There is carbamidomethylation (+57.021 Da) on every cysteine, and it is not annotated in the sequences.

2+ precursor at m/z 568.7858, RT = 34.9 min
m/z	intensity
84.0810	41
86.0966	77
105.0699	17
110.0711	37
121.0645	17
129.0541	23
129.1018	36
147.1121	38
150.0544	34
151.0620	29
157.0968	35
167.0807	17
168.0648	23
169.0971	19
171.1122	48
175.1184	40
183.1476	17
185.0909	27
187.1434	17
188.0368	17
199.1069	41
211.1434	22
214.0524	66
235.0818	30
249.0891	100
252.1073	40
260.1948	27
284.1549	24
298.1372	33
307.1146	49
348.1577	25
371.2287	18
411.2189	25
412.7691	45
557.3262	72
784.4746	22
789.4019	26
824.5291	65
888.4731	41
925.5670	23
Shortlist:
  TM(ox)VMTPAELK - almost certain, 99%
PTMs: oxidation on M2
Calculated mass: 1135.5617 Da
Precursor error: -4.1 ppm
Matched intensity: 42%
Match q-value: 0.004
Protein: Cytochrome ubiquinol oxidase subunit I (NITMOv2_3643, A0A0K2GGF2)
Position in protein: 401-410
Organism: Nitrospira moscoviensis
Observed mass: 1135.557 Da
Assignments: 84.08 is immonium K-NH3 | 86.10 is immonium L/I | 129.10 is y1-H2O | 147.11 is y1 | 185.09 is b2-CH4SO | 249.09 is b2 | 260.19 is y2 | 298.14 is internal PAE | 348.16 is b3 | 371.23 is y3-H2O | 411.22 is internal PAEL | 557.33 is y5 | 789.40 is y7 | 888.47 is y8

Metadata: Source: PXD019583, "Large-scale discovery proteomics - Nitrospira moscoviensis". Origin (species): Nitrospira moscoviensis. Recorded for this sample: run type: fraction series; strain: M-1; genome: NZ_CP011801.1; material: cells; medium: NOB mineral salts medium with nitrite; setting: membrane bioreactor, steady state; extract: soluble protein fraction, high pH reversed-phase fractionated; fraction: high pH fraction 8. The protein sample was treated with trypsin for digestion. Measurements were performed with Q Exactive as the instrument.